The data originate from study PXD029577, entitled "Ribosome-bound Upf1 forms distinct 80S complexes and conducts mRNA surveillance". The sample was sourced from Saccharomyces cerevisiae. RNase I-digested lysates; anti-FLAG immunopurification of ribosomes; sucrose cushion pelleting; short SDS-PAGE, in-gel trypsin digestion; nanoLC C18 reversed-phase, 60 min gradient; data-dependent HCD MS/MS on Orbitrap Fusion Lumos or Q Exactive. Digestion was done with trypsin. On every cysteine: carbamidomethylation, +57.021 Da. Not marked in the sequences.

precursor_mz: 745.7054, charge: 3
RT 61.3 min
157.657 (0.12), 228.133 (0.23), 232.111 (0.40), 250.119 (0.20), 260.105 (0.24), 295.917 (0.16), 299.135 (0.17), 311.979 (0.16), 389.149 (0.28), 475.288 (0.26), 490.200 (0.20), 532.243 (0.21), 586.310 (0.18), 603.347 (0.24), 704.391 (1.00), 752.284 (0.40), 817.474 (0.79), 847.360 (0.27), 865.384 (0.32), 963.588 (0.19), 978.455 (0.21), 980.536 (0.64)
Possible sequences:
#1 CVETFDLLNYYLTQSLQK [0.99]
Chemical formula: C101H155N23O32S
Error: +0.6 ppm
Share of listed intensity explained: 82%
Cleavages seen: 11 of 17
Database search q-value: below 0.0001
Species: Saccharomyces cerevisiae
Measured neutral mass: 2234.094 Da
Ions assigned:
ion	m/z
y6	704.391
y7	817.474
y8	980.536
a2	232.111
b6	752.284
b7	865.384
b3	389.149
b7-H2O	847.360
y4	475.288
b2	260.105
y5	603.347
internal-LN	228.133
b8	978.455
b4	490.200
y5-NH3	586.310